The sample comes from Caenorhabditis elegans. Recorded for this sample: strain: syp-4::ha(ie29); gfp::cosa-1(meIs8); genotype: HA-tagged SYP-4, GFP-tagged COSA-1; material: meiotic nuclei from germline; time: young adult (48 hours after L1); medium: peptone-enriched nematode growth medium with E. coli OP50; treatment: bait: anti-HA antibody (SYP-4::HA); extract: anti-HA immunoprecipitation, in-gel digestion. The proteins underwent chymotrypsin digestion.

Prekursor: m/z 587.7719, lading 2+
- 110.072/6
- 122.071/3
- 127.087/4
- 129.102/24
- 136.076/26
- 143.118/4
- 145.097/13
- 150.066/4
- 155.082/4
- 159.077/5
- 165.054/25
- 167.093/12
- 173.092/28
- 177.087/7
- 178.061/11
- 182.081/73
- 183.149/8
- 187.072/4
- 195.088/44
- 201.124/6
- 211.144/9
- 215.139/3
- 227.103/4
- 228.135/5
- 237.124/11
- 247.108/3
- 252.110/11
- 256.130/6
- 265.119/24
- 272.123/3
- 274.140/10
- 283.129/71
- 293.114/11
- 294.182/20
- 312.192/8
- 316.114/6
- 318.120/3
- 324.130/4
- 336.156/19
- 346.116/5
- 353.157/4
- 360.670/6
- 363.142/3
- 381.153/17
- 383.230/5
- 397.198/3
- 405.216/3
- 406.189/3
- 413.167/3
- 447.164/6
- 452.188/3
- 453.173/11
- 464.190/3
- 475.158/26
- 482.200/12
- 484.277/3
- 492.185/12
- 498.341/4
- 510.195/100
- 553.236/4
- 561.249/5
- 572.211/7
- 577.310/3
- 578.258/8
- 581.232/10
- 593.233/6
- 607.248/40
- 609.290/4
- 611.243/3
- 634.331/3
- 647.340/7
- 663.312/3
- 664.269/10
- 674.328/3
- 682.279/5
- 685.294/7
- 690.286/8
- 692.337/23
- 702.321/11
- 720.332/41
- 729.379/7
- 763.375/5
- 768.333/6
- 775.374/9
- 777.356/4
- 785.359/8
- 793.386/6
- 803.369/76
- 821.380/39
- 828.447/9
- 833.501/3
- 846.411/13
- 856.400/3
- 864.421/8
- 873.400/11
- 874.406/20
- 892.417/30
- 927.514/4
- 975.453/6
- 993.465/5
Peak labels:
510.195,b5
803.369,b8-H2O
182.081,y1
283.129,y2
195.088,b2
720.332,b7
607.248,b6
821.380,b8
892.417,b9
173.092,internal TA
136.076,Imm-Y
265.119,y2-H2O
692.337,a7
874.406,b9-H2O
294.182,internal PLT-H2O
336.156,y3-H2O
381.153,b4
145.097,internal TA-CO
492.185,b5-H2O
482.200,a5
167.093,a2
453.173,internal HGEE
702.321,b7-H2O
252.110,b3
274.140,internal TAT
211.144,internal PL
864.421,a9
312.192,internal PLT
183.149,internal PL-CO
647.340,y6-H2O
975.453,b10-H2O
316.114,internal GEE
110.072,Imm-H
793.386,a8
360.670,b7++
256.130,internal TAT-H2O
159.077,internal GE-CO
383.230,internal PLTA
993.465,b10
353.157,a4
155.082,internal TA-H2O
187.072,internal GE
227.103,internal EP
324.130,internal HGE
363.142,b4-H2O
215.139,internal LT
484.277,internal PLTAT
413.167,internal GEEP
Best match: GHGEEPLTATY
Match confidence: 0.99
PTMs: none; Molecular formula: C51H75N13O19; Monoisotopic mass: 1173.5302 Da; Matched intensity: 72%; Taxon: Caenorhabditis elegans; Measured neutral mass: 1173.529 Da; Order taken from the database: G1-H2